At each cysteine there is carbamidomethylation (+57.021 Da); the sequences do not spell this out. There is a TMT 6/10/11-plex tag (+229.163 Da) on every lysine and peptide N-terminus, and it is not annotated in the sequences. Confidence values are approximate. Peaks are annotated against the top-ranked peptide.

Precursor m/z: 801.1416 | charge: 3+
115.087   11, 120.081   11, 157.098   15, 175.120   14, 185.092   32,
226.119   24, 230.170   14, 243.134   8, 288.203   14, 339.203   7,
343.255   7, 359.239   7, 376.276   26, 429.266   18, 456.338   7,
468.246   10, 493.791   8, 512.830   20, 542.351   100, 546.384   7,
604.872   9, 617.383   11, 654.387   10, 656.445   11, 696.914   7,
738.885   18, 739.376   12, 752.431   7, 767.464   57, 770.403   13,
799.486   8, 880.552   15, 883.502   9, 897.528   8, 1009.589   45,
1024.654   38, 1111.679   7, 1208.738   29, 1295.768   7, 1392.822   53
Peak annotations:
175.12 y1
359.24 y3
656.45 y6
1024.65 y10
512.83 y10++
1111.68 y11
1208.74 y12
604.87 y12++
1295.77 y13
1392.82 y14
696.91 y14++
429.27 b2
542.35 b3
767.46 b5
880.55 b6
1009.59 b7
752.43 y15-H2O++
157.10 internal PS-CO
185.09 internal PS
226.12 internal PQ
243.13 internal LE
339.20 internal LPQ
468.25 internal PQLE
230.17 whole tag
Hits:
1. QALPQLEPSPSPSALLALLAR | very strong, 99%
Modifications: only the fixed ones; Chemical formula: C106[13C]4H186N27[15N]O31; Error: +3.6 ppm; Share of listed intensity explained: 75%; Bonds covered: 12 of 20; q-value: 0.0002; Organism: Rattus norvegicus; Order not shown by the fragments: Q1-A2, P4-Q5, P12-L15, L16-L18, L19-A20

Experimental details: The material is from Rattus norvegicus. Sample conditions: material: adenohypophysis; multiplexed conditions: negative control and GnRH (gonadorelin) treated. Cleavage enzyme: trypsin. For these measurements the instrument was Q Exactive HF and fragmentation was done by HCD.